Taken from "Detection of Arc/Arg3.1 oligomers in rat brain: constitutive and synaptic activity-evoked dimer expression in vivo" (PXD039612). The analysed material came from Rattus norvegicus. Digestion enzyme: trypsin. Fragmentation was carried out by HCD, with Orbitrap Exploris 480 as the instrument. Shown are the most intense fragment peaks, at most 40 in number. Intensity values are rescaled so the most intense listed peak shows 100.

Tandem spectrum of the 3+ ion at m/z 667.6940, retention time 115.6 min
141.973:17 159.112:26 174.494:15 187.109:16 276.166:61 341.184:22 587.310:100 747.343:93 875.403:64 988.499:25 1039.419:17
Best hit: SVATLILDSLLQC[+57.0215]PVDTR (fairly confident)
Mods: carbamidomethylation on C13
Elemental formula: C86H149N23O29S
Theoretical neutral mass: 2000.0612 Da
Mass error: -0.5 ppm
From protein: Actin related protein 10 (Actr10, A0A8I6A8R4)
Residues the ladder does not order: S1-V2, A3-L10, P14-D16, T17-R18
Interpreted peaks:
y5 587.310
y6 747.343
y7 875.403
y2 276.166
a2 159.112
y8 988.499
b4-H2O 341.184
b2 187.109